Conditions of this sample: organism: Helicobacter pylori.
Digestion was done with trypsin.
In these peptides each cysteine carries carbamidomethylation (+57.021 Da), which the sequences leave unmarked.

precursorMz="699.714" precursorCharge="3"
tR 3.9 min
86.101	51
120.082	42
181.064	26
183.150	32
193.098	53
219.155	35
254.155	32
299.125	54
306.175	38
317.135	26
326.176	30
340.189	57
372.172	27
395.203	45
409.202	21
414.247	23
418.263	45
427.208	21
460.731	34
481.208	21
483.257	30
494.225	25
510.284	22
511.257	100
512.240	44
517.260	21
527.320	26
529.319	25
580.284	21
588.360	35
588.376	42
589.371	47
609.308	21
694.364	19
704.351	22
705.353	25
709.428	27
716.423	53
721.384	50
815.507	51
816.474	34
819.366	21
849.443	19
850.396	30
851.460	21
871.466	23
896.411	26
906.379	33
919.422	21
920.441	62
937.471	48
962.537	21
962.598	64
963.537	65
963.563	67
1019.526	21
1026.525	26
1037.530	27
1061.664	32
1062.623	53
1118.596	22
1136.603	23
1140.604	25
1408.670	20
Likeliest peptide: PLDNAPLESVVFVQGLGTLK - fairly confident
Formula: C96H157N23O29
Matched intensity: 34%
Cleavages seen: 9 of 19
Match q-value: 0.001
From protein: Glycine--tRNA ligase beta subunit (glyS, P56454)
Protein positions: 352-371
Protein's organism: Helicobacter pylori
Neutral mass: 2096.120 Da
Peak identities:
120.08,imm(F)
183.15,a2
326.18,b3
340.19,int(PLE)
418.26,y4
483.26,a5
494.23,b5-NH3
511.26,b5
588.38,y6
704.35,b7-NH3
716.42,y7
721.38,b7
815.51,y8
920.44,b9-NH3
937.47,b9
1019.53,b10-NH3
1061.66,y10
1118.60,b11-NH3